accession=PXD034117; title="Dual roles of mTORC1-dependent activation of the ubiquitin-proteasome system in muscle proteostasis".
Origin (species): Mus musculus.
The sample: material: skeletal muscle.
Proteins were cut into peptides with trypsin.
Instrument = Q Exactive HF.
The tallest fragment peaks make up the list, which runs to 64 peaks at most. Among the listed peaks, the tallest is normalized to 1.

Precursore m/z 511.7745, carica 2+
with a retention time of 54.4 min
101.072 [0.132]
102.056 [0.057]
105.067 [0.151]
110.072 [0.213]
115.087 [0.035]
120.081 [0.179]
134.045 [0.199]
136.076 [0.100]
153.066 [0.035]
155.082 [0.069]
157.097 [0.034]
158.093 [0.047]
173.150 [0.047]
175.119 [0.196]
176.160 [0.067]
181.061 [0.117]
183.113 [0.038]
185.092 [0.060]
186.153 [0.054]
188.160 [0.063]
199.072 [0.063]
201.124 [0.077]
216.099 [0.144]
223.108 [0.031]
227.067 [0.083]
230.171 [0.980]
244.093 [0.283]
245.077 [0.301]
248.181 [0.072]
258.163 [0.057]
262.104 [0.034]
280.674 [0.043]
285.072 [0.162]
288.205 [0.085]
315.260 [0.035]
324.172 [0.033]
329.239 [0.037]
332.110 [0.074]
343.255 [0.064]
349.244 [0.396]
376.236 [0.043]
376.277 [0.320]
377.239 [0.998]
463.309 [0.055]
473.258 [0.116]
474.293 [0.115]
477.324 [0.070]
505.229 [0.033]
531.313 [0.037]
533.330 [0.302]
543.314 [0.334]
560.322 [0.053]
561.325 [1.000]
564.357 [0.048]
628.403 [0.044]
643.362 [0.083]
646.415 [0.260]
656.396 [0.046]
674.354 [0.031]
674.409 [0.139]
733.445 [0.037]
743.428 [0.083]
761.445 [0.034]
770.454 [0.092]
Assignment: [TMT6plex]-FPSISQD [probable]; else [TMT6plex]-FPSLSQD [outside chance]
I/L variants: identical fragment masses.
Theoretical neutral mass: 1021.5283 Da; Mass error: +6.0 ppm; Intensity explained: 67%; Order taken from the database: none
Fragment ions for the first candidate: {"561.325": "b3", "377.239": "b1", "230.171": "tag ion", "349.244": "a1", "543.314": "b3-H2O", "533.330": "a3", "245.077": "y2-NH3", "244.093": "y2-H2O", "646.415": "a4", "134.045": "y1", "120.081": "imm F", "216.099": "SQ internal", "674.409": "b4", "101.072": "imm Q", "474.293": "b2", "743.428": "b5-H2O", "201.124": "SI internal", "332.110": "y3-NH3", "185.092": "PS internal", "656.396": "b4-H2O", "183.113": "SI-H2O internal", "733.445": "a5", "157.097": "PS-CO internal", "761.445": "b5", "262.104": "y2"}